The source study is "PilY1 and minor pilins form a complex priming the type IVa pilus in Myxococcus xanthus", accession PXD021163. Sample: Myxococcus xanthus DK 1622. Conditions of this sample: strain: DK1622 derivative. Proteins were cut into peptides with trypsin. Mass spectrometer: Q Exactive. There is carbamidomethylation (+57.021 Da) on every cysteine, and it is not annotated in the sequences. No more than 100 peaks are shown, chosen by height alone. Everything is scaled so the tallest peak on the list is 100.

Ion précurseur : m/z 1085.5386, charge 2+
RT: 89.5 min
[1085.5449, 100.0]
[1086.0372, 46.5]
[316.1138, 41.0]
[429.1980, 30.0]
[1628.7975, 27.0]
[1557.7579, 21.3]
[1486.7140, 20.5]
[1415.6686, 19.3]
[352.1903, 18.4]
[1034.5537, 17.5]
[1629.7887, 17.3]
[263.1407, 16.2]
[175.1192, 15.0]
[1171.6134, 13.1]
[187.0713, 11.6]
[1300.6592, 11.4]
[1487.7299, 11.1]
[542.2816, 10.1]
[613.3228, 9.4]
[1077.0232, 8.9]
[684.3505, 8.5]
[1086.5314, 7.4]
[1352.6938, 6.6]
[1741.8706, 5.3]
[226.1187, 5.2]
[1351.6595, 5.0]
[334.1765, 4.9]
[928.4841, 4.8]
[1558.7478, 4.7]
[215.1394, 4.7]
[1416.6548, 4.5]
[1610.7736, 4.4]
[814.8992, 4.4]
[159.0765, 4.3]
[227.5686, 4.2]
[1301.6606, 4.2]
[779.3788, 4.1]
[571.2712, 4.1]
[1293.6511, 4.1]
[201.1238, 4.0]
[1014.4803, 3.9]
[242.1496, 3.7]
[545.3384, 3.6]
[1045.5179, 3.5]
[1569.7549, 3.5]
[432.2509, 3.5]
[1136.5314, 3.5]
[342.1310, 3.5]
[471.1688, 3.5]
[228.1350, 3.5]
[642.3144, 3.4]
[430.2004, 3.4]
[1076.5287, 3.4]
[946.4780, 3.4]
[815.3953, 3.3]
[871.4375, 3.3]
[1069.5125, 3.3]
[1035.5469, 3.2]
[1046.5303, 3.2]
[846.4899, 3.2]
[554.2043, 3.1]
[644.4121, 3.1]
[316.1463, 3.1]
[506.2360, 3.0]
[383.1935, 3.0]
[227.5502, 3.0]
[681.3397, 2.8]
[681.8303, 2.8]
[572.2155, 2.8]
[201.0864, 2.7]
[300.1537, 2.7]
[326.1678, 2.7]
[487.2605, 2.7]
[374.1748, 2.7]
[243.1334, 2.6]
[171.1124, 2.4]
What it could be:
1. DAELIAAADEHGMAMVLTGVR [99%]
Modified residues: none
Calculated monoisotopic mass: 2169.0558 Da
Mass error: +3.1 ppm
Matched intensity: 54%
Bond coverage: 15 of 20
Protein match: Bifunctional purine biosynthesis protein PurH (purH, Q1D898)
Position in protein: 490-510
Organism: Myxococcus xanthus
Order not shown by the fragments: D1-A2, G12-M13, A14-M15, T18-V20
Fragment matches:
159.0765 a2
175.1192 y1
187.0713 b2
201.0864 int. AE
215.1394 int. LT
243.1334 int. EL
316.1138 b3
429.1980 b4
430.2004 b4 isotope
432.2509 y4
542.2816 b5
545.3384 y5
613.3228 b6
642.3144 y12-NH3^2
644.4121 y6
684.3505 b7
779.3788 y15^2
814.8992 y16^2
815.3953 y16^2 isotope
846.4899 y8
871.4375 y17^2
1034.5537 y10
1076.5287 precursor-H2O^2
1077.0232 precursor-NH3^2
1136.5314 b11
1171.6134 y11
1300.6592 y12
1301.6606 y12 isotope
1415.6686 y13
1486.7140 y14
1487.7299 y14 isotope
1557.7579 y15
1610.7736 y16-H2O
1628.7975 y16
1629.7887 y16 isotope
1741.8706 y17